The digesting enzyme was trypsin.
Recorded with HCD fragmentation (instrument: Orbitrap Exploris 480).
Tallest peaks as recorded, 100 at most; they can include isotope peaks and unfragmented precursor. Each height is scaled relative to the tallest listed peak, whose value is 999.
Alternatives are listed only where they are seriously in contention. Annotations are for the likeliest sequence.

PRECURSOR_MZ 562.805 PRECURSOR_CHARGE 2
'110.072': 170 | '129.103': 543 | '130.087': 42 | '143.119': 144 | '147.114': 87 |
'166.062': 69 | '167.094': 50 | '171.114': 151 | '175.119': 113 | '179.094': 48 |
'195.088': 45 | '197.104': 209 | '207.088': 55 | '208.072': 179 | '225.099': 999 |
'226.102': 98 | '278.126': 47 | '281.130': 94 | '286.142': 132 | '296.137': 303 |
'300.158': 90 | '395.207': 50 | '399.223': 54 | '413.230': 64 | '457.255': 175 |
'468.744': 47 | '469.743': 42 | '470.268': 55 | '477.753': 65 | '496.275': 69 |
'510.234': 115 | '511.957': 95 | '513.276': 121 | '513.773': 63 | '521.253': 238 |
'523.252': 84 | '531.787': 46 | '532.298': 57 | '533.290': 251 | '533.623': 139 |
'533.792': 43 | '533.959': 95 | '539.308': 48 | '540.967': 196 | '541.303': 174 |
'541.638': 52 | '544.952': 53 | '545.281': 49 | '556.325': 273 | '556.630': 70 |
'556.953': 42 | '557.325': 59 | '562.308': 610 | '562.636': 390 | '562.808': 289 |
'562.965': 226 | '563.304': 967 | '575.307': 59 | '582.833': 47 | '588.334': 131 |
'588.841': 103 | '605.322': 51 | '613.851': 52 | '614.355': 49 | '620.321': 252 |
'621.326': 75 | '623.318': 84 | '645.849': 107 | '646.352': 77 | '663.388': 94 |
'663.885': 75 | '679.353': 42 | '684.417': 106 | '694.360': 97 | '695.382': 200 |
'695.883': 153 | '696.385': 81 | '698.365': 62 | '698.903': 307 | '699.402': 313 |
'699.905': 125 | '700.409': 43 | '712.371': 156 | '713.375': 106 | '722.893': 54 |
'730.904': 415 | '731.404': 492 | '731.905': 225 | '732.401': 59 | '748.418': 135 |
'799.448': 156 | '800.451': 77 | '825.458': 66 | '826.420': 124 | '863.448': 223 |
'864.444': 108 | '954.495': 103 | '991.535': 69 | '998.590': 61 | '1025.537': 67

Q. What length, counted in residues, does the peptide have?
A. Number of residues: 10.

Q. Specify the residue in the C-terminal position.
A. K, lysine.

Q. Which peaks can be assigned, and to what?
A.
imm. H	110.072
y(1)-H2O	129.103
y(1)-NH3	130.087
a(2)	143.119
y(1)	147.114
b(2)	171.114
b(3)	300.158
y(7)++	413.230
y(8)-H2O++	468.744
y(8)++	477.753
y(9)++	513.276
y(9)++ iso1	513.773
b(5)-H2O	532.298
precursor++	562.808
y(5)	575.307
b(6)	679.353
y(6)-H2O	694.360
y(6)	712.371
y(6) iso1	713.375
y(7)	825.458
y(8)	954.495
y(9)	1025.537

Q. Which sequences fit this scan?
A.
  VAEIHEGIEK, 99%
Apparently also in the isolation window: SHAVDLAKDKVAM[+15.9949]QR [z=3] - y(1) 175.119, b(2) 225.099, b(3) 296.137, b(4) 395.207, b(5) 510.234, y(4) 521.253, y(5) 620.321, b(6) 623.318, y(6) 748.418, y(7) 863.448